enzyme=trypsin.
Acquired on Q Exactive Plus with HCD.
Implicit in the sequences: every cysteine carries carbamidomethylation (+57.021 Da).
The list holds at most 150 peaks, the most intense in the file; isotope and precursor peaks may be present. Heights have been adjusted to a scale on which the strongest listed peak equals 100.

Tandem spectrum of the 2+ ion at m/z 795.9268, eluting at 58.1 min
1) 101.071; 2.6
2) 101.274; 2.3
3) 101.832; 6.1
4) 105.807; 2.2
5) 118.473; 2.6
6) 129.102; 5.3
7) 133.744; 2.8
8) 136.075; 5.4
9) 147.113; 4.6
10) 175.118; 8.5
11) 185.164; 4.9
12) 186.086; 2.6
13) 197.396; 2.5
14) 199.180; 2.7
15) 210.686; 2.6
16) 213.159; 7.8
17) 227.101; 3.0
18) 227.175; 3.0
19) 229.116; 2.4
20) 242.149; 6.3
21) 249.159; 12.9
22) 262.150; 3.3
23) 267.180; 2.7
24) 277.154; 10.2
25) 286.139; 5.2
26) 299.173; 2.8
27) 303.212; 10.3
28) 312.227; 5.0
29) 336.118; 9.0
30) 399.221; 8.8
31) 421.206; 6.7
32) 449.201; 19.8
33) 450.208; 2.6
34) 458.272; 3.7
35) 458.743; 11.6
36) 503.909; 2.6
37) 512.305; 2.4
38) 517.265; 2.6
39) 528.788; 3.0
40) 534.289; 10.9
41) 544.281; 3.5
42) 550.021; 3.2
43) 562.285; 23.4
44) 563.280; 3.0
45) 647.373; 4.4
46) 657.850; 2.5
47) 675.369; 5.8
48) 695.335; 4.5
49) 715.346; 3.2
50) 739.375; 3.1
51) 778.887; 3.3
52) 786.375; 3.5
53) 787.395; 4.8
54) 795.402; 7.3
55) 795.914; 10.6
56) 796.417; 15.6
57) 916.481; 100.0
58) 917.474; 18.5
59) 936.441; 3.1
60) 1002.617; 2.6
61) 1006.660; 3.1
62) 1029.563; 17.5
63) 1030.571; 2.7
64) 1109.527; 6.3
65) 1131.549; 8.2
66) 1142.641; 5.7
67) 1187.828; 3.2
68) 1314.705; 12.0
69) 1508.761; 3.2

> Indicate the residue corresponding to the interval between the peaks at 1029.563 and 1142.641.
The observed gap, 113.078, agrees with the residue mass of leucine or isoleucine (L/I), 113.084.

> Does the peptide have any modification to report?
No.

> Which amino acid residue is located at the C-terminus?
Arginine, symbol R.

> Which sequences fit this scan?
IYGDIIPATTQDKR [0.99]

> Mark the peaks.
  175.118 y1
  303.212 y2
  916.481 y8
  458.743 y8²⁺
  1029.563 y9
  1142.641 y10
  1314.705 y12
  657.850 y12²⁺
  739.375 y13²⁺
  277.154 b2
  449.201 b4
  562.285 b5
  675.369 b6
  544.281 b5-H2O
  249.159 a2
  421.206 a4
  534.289 a5
  647.373 a6
  199.180 int. II-CO
  227.175 int. II
  229.116 int. DI
  286.139 int. GDI
  336.118 int. YGD
  399.221 int. GDII
  101.071 Imm-Q
  136.075 Imm-Y
  450.208 b4+i
  1030.571 y9+i

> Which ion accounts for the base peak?
What appears at m/z 916.481 is y8, namely the last 8 residues (PATTQDKR), charge 1+.

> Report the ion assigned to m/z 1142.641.
m/z 1142.641: y10, the last 10 residues (IIPATTQDKR), charge 1+.

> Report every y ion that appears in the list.
y1, y2, y8, y9, y10, y12 and y13.

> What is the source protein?
Succinate-semialdehyde dehydrogenase (Mp_6g21500, A0AAF6BUK0), residues 168 to 181.